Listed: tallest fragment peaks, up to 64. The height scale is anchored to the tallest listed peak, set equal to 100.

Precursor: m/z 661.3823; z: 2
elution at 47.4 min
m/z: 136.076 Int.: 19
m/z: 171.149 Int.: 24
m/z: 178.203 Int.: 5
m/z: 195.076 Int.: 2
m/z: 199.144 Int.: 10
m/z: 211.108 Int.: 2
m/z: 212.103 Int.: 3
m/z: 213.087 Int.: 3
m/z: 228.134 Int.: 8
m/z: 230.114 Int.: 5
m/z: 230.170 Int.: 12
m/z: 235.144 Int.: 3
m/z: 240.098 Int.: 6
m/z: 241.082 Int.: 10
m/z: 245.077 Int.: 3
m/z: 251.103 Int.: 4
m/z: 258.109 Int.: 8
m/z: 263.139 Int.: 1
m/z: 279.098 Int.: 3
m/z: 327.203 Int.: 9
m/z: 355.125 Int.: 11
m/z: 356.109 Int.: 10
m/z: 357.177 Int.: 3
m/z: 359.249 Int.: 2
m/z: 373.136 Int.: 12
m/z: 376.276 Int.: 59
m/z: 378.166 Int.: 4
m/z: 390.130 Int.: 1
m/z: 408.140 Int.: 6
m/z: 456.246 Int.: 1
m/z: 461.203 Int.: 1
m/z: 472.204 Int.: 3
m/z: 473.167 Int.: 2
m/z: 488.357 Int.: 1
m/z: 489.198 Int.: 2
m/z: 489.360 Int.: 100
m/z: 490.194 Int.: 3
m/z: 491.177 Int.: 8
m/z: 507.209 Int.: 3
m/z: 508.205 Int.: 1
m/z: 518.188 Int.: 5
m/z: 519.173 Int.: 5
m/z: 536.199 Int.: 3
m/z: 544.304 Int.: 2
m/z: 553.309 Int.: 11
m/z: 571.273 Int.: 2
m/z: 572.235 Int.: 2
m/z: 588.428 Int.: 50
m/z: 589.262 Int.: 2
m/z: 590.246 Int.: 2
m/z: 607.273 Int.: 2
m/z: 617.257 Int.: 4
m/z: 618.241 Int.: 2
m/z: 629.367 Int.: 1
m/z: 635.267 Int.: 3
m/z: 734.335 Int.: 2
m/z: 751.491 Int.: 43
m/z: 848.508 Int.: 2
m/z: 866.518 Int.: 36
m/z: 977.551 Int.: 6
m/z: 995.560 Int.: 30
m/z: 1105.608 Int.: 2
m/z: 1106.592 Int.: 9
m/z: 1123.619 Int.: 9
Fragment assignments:
376.276: y1
489.360: y2
588.428: y3
751.491: y4
866.518: y5
995.560: y6
1123.619: y7
199.144: b2
327.203: b3
456.246: b4
571.273: b5
734.335: b6
359.249: y1-NH3
848.508: y5-H2O
977.551: y6-H2O
1105.608: y7-H2O
1106.592: y7-NH3
553.309: y7-H2O 2+
171.149: a2
228.134: int VQ
230.114: int QE-CO
235.144: int YV-CO
240.098: int QE-H2O
245.077: int ED
251.103: int DY-CO
258.109: int QE
263.139: int YV
279.098: int DY
355.125: int QED-H2O
357.177: int VQE
373.136: int QED
378.166: int DYV
390.130: int EDY-H2O
408.140: int EDY
472.204: int VQED
507.209: int EDYV
536.199: int QEDY
136.076: imm Y
230.170: intact tag
Putative peptide: VVQEDYVLK(+229.16) (99%)
Elemental formula: C58[13C]4H101N12[15N]O18 | Calculated mass: 1320.7492 Da | Mass error: +0.6 ppm | Share of listed intensity explained: 86% | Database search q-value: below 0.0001 | Neutral mass: 1320.750 Da

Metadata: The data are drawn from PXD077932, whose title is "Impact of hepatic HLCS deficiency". organism=Mus musculus. The digesting enzyme was trypsin. Instrument and fragmentation method: Orbitrap Fusion Lumos, HCD.